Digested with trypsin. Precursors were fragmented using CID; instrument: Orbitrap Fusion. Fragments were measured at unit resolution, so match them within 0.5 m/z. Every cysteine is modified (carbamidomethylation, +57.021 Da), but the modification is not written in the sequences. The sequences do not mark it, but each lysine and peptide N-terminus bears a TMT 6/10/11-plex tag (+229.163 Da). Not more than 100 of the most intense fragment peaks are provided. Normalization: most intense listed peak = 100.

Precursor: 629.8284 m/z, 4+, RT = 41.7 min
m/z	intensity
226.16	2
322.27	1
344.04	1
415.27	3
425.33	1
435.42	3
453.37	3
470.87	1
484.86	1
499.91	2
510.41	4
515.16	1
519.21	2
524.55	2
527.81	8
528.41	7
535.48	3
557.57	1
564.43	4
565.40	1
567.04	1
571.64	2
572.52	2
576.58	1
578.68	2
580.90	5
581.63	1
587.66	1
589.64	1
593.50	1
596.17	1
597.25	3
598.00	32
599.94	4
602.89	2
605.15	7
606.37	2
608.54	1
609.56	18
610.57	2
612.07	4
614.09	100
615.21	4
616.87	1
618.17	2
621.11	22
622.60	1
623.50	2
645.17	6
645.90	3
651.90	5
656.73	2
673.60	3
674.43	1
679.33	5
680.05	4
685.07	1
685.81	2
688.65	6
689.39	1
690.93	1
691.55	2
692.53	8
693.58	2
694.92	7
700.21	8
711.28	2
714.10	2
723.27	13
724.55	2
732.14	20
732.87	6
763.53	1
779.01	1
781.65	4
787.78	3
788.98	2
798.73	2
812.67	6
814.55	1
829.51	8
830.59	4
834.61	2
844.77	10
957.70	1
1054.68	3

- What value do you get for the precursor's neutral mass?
  The m/z less the proton mass (1.00728), all multiplied by 4, is 2515.284 Da.

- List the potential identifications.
  IRENM(+15.99)ASLQSSPQHQELFR (prob. 99%)

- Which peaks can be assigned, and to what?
  y(3)	435.42
y(8)(2+)	527.81
y(4)	564.43
y(4) 13C	565.40
y(9)(2+)	571.64
b(9)(2+)	645.17
b(10)(2+)	688.65
y(5)	692.53
y(5) 13C	693.58
b(11)-H2O(2+)	723.27
b(4)-H2O	724.55
b(11)(2+)	732.14
y(6)	829.51
y(6) 13C	830.59
b(13)(2+)	844.77
y(8)	1054.68

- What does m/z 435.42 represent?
  m/z 435.42 is identified as y(3), representing the last 3 residues (LFR), charge 1+.

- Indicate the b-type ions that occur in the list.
  b9, b10, b11 and b13.

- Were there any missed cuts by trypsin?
  Cleavage did not occur after R2; the total is 1.